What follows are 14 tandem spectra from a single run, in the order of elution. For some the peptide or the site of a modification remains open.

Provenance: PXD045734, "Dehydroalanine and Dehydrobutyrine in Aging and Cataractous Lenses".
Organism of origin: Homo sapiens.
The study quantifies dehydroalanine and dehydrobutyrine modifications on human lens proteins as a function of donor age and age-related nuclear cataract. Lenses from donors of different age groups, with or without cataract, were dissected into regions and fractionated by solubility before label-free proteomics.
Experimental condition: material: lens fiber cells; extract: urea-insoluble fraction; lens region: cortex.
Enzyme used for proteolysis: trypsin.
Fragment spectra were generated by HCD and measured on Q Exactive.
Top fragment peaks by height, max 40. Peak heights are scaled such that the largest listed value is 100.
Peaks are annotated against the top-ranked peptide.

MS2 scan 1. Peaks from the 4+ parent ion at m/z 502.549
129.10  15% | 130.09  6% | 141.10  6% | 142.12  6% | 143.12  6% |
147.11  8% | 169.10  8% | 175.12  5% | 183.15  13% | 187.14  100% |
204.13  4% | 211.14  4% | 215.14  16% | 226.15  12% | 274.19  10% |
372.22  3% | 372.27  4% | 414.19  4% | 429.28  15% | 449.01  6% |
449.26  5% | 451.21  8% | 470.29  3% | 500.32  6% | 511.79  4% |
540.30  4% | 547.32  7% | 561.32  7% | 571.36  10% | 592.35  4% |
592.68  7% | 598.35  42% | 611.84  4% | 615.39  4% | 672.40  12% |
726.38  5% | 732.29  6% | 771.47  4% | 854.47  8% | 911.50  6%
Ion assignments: [(187.14, "a2"), (598.35, "y16 3+"), (215.14, "b2"), (429.28, "y3"), (129.10, "y1-H2O"), (183.15, "IP-CO internal"), (672.40, "y6"), (226.15, "KP internal"), (571.36, "y5"), (169.10, "PA internal"), (147.11, "y1"), (449.01, "y16 4+"), (500.32, "y4"), (141.10, "PA-CO internal"), (130.09, "y1-NH3"), (449.26, "y16 4+ iso1"), (726.38, "PITREE internal"), (771.47, "y7"), (211.14, "IP internal"), (470.29, "y9 2+")]
Best match: TIPITREEKPAVTAAPK[Carbamidomethyl]K
Match confidence: 40%
Observed mass: 2006.167 Da

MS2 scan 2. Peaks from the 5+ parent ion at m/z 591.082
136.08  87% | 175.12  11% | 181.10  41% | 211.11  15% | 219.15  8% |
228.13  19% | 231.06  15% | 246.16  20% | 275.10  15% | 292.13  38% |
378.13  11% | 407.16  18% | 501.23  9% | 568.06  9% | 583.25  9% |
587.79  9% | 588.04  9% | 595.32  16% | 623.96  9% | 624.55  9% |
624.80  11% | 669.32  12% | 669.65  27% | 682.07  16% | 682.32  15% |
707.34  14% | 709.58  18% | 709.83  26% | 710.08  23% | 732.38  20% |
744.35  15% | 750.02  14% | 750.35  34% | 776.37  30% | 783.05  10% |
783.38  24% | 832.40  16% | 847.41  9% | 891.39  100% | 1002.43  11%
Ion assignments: [(136.08, "immonium Y"), (750.35, "y18 3+ iso1"), (669.65, "y16 3+ iso1"), (732.38, "y6"), (228.13, "b2"), (595.32, "y5"), (211.11, "b2-NH3"), (750.02, "y18 3+"), (669.32, "y16 3+"), (175.12, "y1"), (378.13, "DDF internal"), (783.05, "y19 3+"), (847.41, "y7")]
Best match: VQDDFVEIHGKH[Carbamidomethyl]NERQDDHGYISR
Match confidence: 10%
Lower-ranked matches: VQDDFVEIH[Carbamidomethyl]GKHNERQDDHGYISR (prob. 10%); VQDDFVEIHGK[Carbamidomethyl]HNERQDDHGYISR (prob. 5%)
The peaks do not settle the modification site.
Observed mass: 2950.374 Da

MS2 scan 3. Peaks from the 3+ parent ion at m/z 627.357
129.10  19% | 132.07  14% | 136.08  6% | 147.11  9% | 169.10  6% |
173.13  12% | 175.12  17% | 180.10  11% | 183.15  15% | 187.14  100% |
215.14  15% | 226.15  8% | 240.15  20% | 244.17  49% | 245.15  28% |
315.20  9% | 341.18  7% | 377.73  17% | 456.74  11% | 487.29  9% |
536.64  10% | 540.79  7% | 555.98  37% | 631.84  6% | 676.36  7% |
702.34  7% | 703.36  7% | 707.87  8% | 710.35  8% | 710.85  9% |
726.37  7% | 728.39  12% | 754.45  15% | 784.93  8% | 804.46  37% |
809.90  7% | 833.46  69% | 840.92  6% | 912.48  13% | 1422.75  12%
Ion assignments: [(187.14, "a2"), (833.46, "y15 2+"), (244.17, "y2"), (555.98, "y15 3+"), (129.10, "y1-H2O"), (377.73, "y8 2+"), (215.14, "b2"), (754.45, "y8"), (728.39, "y13 2+"), (147.11, "y1"), (487.29, "y5"), (315.20, "y3"), (226.15, "y2-H2O"), (784.93, "y14 2+"), (341.18, "TAAP internal"), (726.37, "PITREE internal"), (169.10, "PA internal")]
Best match: TIPITREEK[Carboxymethyl]PAVTAAPK
Match confidence: 70%
Observed mass: 1879.049 Da

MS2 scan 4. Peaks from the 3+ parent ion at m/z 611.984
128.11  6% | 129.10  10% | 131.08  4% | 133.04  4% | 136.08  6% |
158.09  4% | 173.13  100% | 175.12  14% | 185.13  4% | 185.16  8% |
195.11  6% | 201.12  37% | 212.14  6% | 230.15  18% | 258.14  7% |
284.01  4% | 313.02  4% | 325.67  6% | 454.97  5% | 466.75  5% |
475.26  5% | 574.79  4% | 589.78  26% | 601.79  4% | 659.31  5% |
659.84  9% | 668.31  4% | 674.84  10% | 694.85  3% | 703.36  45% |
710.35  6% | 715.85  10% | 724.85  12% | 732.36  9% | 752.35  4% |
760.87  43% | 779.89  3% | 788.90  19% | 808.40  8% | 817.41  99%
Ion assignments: [(173.13, "a2"), (817.41, "y14 2+"), (703.36, "y12 2+"), (760.87, "y13 2+"), (201.12, "b2"), (129.10, "y1-H2O"), (659.84, "y11 2+"), (808.40, "y14-H2O 2+"), (258.14, "SGI internal"), (475.26, "y3"), (659.31, "y5-H2O"), (466.75, "y7 2+"), (574.79, "y9 2+"), (752.35, "y13-NH3 2+"), (694.85, "y12-NH3 2+")]
Best match: TVLDSGISEVRSDRD[Carbamidomethyl]K
Match confidence: 35%
Observed mass: 1832.930 Da

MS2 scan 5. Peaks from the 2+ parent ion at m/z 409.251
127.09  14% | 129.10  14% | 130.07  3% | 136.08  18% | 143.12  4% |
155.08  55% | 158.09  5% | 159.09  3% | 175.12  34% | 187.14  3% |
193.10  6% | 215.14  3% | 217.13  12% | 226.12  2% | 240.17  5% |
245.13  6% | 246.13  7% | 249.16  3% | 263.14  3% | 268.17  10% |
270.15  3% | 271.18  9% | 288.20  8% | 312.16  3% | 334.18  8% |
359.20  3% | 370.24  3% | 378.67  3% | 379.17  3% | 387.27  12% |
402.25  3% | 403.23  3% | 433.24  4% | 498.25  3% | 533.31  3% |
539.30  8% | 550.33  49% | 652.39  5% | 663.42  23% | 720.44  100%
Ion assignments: [(720.44, "y6"), (155.08, "b2"), (550.33, "y4"), (175.12, "y1"), (663.42, "y5"), (136.08, "immonium Y"), (127.09, "a2"), (387.27, "y3"), (268.17, "b3"), (271.18, "y2-NH3"), (288.20, "y2"), (334.18, "GIY internal"), (158.09, "y1-NH3"), (240.17, "a3"), (433.24, "GIYV internal"), (533.31, "y4-NH3"), (263.14, "YV internal"), (370.24, "y3-NH3")]
Best match: PGIYVLR
Match confidence: 99%
PTMs: none
Monoisotopic mass: 816.4858 Da
Matched intensity: 78%
Observed mass: 816.487 Da
Peptide ends: one end was not made by the enzyme
Residues whose order the peaks leave open: none

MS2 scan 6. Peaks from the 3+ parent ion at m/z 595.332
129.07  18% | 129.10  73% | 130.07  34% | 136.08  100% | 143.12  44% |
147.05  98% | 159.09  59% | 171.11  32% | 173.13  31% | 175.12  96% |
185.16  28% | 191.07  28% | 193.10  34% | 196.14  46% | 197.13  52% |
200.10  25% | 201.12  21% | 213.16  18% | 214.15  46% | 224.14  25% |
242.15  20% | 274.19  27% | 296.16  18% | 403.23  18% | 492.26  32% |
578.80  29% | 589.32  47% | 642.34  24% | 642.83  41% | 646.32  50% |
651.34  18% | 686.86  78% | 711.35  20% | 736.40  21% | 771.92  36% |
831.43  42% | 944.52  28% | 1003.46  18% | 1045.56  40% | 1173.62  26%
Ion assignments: [(175.12, "y1"), (686.86, "y11 2+"), (646.32, "y5"), (589.32, "parent-H2O 3+"), (214.15, "a2"), (143.12, "AV-CO internal"), (831.43, "y6"), (642.83, "y10-NH3 2+"), (1045.56, "y8"), (771.92, "y13 2+"), (171.11, "AV internal"), (578.80, "y9-NH3 2+"), (944.52, "y7"), (1173.62, "y9"), (224.14, "b2-H2O"), (200.10, "AQ internal"), (642.34, "y10-H2O 2+"), (736.40, "y12 2+"), (242.15, "b2"), (296.16, "b3-NH3"), (403.23, "y3"), (651.34, "y10 2+")]
Best match: QLAVAQQTLK[Carbamidomethyl]NELDR
Match confidence: 90%
PTMs: carbamidomethylation on K10
Monoisotopic mass: 1782.9588 Da
Matched intensity: 52%
Observed mass: 1782.974 Da
Residues whose order the peaks leave open: Q1-L2, N11-E12, L13-D14

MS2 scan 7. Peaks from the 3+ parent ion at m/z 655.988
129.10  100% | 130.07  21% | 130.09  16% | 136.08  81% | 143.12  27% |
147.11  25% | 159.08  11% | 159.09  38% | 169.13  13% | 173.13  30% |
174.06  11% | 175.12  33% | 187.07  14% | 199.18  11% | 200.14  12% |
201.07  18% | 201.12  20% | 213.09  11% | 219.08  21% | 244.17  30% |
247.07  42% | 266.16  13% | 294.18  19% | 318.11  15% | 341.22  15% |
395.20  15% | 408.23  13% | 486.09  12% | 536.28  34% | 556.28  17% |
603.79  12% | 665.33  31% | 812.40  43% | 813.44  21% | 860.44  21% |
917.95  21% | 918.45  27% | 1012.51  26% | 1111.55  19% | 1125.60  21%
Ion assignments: [(129.10, "y1-H2O"), (812.40, "y7"), (247.07, "b2"), (536.28, "y5"), (665.33, "y6"), (918.45, "y16 2+ iso1"), (1012.51, "y9"), (147.11, "y1"), (860.44, "y15 2+"), (1125.60, "y10"), (917.95, "y16 2+"), (219.08, "a2"), (294.18, "y2"), (130.09, "y1-NH3"), (318.11, "b3"), (395.20, "EHK internal"), (408.23, "y3")]
Best match: MDAQ[Deamidated]EHKISLFEGANFK
Match confidence: 90%
PTMs: deamidation on Q4
Monoisotopic mass: 1964.9302 Da
Matched intensity: 50%
Observed mass: 1964.942 Da
Residues whose order the peaks leave open: Q4-K7, S9-L10, G13-A14

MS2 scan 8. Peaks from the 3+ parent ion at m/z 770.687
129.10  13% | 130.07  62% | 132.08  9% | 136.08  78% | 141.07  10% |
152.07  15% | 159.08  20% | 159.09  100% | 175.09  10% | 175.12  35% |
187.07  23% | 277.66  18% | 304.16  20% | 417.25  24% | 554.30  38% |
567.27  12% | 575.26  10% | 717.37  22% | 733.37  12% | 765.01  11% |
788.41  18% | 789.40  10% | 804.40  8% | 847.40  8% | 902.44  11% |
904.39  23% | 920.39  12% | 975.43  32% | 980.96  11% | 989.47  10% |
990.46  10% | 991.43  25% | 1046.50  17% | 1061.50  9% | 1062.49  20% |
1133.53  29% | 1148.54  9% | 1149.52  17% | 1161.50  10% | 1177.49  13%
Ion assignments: [(159.09, "immonium W"), (136.08, "immonium Y"), (554.30, "y4"), (175.12, "y1"), (1133.53, "y10"), (991.43, "b8"), (417.25, "y3"), (187.07, "b2"), (717.37, "y5"), (304.16, "y2"), (159.08, "a2"), (1062.49, "y17 2+"), (277.66, "y4 2+"), (788.41, "y6"), (1046.50, "y9"), (1177.49, "b9"), (920.39, "b7"), (567.27, "y10 2+"), (980.96, "y16 2+"), (765.01, "parent-NH3 3+"), (902.44, "y7"), (989.47, "y8")]
Best match: GEYP[Oxidation]RWDAWSGSNAYHIER
Match confidence: 25%
Lower-ranked matches: GEYPRWDAW[Oxidation]SGSNAYHIER (prob. 25%); GEYPRW[Oxidation]DAWSGSNAYHIER (prob. 20%)
The peaks do not settle the modification site.
Observed mass: 2309.039 Da

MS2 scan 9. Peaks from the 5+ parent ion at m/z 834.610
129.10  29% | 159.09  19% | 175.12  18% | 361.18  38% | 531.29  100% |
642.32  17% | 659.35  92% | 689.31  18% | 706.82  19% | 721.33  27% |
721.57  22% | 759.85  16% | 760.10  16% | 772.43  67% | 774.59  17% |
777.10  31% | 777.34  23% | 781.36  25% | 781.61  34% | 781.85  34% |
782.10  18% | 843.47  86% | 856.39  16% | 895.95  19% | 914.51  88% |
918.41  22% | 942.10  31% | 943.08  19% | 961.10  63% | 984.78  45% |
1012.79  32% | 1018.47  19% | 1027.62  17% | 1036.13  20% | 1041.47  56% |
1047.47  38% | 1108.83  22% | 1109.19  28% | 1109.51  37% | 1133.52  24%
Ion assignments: [(531.29, "y5"), (659.35, "y6"), (914.51, "y9"), (843.47, "y8"), (772.43, "y7"), (961.10, "b26 3+"), (984.78, "b27 3+"), (1047.47, "b29 3+"), (361.18, "y3"), (942.10, "b25 3+"), (1133.52, "b20 2+"), (918.41, "b24 3+"), (1108.83, "b31 3+"), (159.09, "immonium W"), (1018.47, "b28 3+"), (175.12, "y1"), (642.32, "y6-NH3"), (856.39, "b23 3+")]
Best match: KEQYEHADEASRAAEPERPADEGWAGATSLAALQGLGER via the M+2 peak
Match confidence: 90%
PTMs: none
Monoisotopic mass: 4165.9689 Da
Matched intensity: 59%
Observed mass: 4168.014 Da (M+2 peak)
Residues whose order the peaks leave open: K1-A20, D21-G23, G35-L36, G37-E38

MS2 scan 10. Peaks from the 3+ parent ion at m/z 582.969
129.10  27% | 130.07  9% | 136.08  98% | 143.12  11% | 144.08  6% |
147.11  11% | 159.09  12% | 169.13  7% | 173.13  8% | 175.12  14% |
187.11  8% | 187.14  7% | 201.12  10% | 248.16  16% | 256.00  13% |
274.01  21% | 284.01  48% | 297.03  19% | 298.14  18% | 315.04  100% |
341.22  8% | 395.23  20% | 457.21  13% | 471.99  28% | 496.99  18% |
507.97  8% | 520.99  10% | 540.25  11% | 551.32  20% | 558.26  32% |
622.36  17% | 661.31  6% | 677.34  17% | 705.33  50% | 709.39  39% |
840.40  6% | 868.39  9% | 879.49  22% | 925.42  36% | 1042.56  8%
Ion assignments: [(136.08, "immonium Y"), (705.33, "b6"), (709.39, "y7"), (925.42, "b8"), (558.26, "b5"), (129.10, "y1-H2O"), (879.49, "y9"), (551.32, "y5"), (395.23, "y3"), (622.36, "y6"), (677.34, "a6"), (248.16, "y2"), (457.21, "b4"), (540.25, "b5-H2O"), (147.11, "y1"), (201.12, "LS internal"), (868.39, "b7"), (1042.56, "y10"), (173.13, "LS-CO internal"), (840.40, "a7")]
Best match: RANN[Deamidated]TFYGLSAGVFTK
Match confidence: 55%
Lower-ranked matches: RAN[Deamidated]NTFYGLSAGVFTK (prob. 35%)
The peaks do not settle the modification site.
Observed mass: 1745.885 Da

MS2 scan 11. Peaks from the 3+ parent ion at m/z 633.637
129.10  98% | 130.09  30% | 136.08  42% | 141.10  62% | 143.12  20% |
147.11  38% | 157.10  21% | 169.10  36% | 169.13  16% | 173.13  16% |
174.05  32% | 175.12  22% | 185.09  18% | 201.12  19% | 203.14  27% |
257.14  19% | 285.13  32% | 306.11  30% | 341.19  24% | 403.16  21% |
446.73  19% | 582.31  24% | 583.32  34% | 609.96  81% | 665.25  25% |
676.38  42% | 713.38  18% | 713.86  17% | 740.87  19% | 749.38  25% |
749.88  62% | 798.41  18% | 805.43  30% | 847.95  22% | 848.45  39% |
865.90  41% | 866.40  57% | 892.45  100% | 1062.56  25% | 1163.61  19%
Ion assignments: [(892.45, "y7"), (129.10, "y1-H2O"), (609.96, "y15 3+"), (141.10, "a2"), (866.40, "y14 2+ iso1"), (676.38, "y5"), (865.90, "y14 2+"), (147.11, "y1"), (169.10, "b2"), (130.09, "y1-NH3"), (665.25, "PSW[Dioxidation]FD internal"), (1062.56, "y9"), (582.31, "y10 2+"), (403.16, "PSW[Dioxidation] internal"), (446.73, "y7 2+"), (1163.61, "y10")]
Best match: APSW[Dioxidation]FDTGLSEMRLEK
Match confidence: 40%
Observed mass: 1897.889 Da

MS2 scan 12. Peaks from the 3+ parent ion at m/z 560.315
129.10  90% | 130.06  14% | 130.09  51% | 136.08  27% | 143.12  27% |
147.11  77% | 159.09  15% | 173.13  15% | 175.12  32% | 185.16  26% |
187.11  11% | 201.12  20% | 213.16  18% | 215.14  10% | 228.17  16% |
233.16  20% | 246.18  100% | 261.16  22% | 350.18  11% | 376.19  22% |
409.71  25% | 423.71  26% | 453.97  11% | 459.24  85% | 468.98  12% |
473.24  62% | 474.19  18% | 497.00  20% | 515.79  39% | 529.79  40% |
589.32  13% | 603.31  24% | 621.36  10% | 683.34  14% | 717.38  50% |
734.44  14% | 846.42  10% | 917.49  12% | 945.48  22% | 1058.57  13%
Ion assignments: [(246.18, "y2"), (129.10, "y1-H2O"), (147.11, "y1"), (130.09, "y1-NH3"), (717.38, "b12 2+"), (136.08, "immonium Y"), (603.31, "b10 2+"), (261.16, "b2"), (233.16, "a2"), (228.17, "y2-H2O")]
Best match: FIP[Oxidation]RENGVYLIDVK
Match confidence: 35%
Observed mass: 1677.923 Da

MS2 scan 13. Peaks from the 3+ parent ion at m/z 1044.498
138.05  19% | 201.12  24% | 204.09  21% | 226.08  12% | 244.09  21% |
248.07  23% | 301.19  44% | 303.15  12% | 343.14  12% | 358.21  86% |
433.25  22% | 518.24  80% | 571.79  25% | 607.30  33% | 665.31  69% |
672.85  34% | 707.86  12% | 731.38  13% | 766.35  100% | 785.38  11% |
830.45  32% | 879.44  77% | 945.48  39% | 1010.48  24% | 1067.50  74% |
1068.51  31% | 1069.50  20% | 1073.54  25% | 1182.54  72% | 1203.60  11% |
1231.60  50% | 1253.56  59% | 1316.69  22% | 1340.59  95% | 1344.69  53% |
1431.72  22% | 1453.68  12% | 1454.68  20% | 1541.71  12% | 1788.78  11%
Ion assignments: none made
Best match: none found
Observed mass: 3130.472 Da

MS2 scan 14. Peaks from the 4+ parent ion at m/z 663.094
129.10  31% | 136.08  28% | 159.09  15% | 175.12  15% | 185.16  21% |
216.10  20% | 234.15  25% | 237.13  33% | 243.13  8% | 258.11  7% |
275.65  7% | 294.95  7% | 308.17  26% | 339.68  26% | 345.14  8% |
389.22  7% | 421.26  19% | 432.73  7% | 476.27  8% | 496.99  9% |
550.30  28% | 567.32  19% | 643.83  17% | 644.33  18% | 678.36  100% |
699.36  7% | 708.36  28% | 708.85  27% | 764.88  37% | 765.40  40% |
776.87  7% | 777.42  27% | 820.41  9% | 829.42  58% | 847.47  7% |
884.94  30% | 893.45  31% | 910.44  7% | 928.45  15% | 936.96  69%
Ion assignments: [(678.36, "b6"), (936.96, "y15 2+"), (829.42, "y13 2+"), (237.13, "b2"), (129.10, "y1-H2O"), (893.45, "y14 2+"), (884.94, "y14-NH3 2+"), (708.36, "y11 2+"), (550.30, "b5"), (777.42, "b7"), (339.68, "b6 2+"), (308.17, "b3"), (234.15, "y2"), (216.10, "SQ internal"), (421.26, "b4"), (644.33, "y10 2+ iso1"), (643.83, "y10 2+"), (928.45, "y15-NH3 2+"), (820.41, "y13-H2O 2+"), (243.13, "LE internal"), (345.14, "SQE internal"), (476.27, "y4"), (389.22, "b7 2+"), (275.65, "b5 2+"), (258.11, "EQ internal"), (432.73, "b8 2+")]
Best match: VHALEQVSQELET[Formyl]QLRM[Oxidation]HLESK
Match confidence: 65%
Lower-ranked matches: VHALEQVSQELET[Formyl]QLRMH[Oxidation]LESK (prob. 15%)
The peaks do not settle the modification site.
Observed mass: 2648.347 Da